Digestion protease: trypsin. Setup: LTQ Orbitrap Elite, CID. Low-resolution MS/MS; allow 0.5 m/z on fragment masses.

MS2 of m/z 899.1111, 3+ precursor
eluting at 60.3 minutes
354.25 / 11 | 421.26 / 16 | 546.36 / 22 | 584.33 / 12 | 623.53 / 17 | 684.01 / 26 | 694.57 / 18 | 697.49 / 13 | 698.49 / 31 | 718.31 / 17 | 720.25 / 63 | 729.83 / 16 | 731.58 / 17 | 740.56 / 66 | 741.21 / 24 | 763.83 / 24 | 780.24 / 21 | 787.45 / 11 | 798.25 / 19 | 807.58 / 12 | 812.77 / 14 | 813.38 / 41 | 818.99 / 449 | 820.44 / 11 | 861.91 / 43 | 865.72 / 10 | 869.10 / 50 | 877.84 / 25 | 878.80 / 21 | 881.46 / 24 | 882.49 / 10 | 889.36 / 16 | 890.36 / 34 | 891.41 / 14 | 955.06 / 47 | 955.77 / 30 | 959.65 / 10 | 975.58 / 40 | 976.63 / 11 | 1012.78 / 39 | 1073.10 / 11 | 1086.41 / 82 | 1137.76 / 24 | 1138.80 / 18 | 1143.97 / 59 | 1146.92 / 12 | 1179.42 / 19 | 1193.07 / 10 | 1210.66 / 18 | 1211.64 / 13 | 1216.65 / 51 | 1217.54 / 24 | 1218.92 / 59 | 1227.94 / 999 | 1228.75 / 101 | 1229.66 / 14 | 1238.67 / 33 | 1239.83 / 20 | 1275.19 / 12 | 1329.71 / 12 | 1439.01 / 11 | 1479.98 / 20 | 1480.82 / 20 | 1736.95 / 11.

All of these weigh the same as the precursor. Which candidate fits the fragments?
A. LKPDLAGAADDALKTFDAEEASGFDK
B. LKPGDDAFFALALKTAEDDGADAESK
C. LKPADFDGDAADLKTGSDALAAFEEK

Select C (LKPADFDGDAADLKTGSDALAAFEEK). Looking at matched b and y ions, we get 9 for A, 5 for B and 26 for C.

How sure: near certain, 99%
Assignments: {"1238.67": "y12", "684.01": "y13 2+", "740.56": "y14 2+", "869.10": "y17 2+", "955.06": "y19 2+", "1012.78": "y20 2+", "1086.41": "y21 2+", "1143.97": "y22 2+", "1227.94": "y24 2+", "818.99": "y24 3+", "1216.65": "b12", "780.24": "b15 2+", "975.58": "y9-H2O", "976.63": "y9-H2O M+1", "1217.54": "b12 M+1", "1239.83": "y12 M+1"}